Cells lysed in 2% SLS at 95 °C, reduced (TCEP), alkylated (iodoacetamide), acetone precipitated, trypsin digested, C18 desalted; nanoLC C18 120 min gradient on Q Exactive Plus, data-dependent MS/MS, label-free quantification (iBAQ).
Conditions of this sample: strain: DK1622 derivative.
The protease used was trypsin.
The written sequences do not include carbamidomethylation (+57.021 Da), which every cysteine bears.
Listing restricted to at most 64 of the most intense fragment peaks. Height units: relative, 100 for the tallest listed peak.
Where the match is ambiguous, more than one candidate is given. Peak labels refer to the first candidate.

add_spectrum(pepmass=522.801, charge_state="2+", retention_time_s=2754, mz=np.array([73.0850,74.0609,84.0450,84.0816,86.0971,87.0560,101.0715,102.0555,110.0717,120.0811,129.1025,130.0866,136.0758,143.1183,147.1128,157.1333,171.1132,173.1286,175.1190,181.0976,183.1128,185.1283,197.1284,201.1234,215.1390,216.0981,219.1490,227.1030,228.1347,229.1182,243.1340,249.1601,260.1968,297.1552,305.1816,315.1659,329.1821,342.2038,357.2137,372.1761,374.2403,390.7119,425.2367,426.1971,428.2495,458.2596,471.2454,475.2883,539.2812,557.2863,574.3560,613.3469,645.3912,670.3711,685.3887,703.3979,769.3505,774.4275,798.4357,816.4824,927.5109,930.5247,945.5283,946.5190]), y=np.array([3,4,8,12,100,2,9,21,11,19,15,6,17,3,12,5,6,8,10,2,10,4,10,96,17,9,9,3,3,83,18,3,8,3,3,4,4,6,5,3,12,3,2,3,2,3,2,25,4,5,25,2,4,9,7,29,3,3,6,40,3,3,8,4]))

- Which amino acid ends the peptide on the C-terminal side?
  Lysine [K].

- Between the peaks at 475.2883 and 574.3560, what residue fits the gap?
  The match is valine (V): gap 99.0677, residue mass 99.0684.

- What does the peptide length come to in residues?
  Peptide length = 9 residues.

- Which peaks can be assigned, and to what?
  * 147.1128 = y1
* 260.1968 = y2
* 374.2403 = y3
* 475.2883 = y4
* 574.3560 = y5
* 703.3979 = y6
* 816.4824 = y7
* 945.5283 = y8
* 229.1182 = b2
* 342.2038 = b3
* 471.2454 = b4
* 129.1025 = y1-H2O
* 130.0866 = y1-NH3
* 357.2137 = y3-NH3
* 458.2596 = y4-NH3
* 685.3887 = y6-H2O
* 927.5109 = y8-H2O
* 201.1234 = a2
* 215.1390 = int EI-CO
* 216.0981 = int TN
* 228.1347 = int NL
* 243.1340 = int EI
* 297.1552 = int VTN-H2O
* 315.1659 = int VTN
* 329.1821 = int TNL
* 372.1761 = int EIE
* 428.2495 = int VTNL
* 74.0609 = immonium T
* 84.0450 = immonium E-H2O
* 84.0816 = immonium K-NH3
* 86.0971 = immonium L/I
* 87.0560 = immonium N
* 102.0555 = immonium E

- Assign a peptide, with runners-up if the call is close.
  {"VEIEVTNLK": 0.99}

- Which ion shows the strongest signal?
  At m/z 86.0971 the ion is immonium L/I, which denotes the immonium ion of leucine or isoleucine.

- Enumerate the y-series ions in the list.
  y1, y2, y3, y4, y5, y6, y7 and y8.

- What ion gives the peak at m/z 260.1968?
  The signal at m/z 260.1968 corresponds to y2, namely the last 2 residues (LK), charge 1+.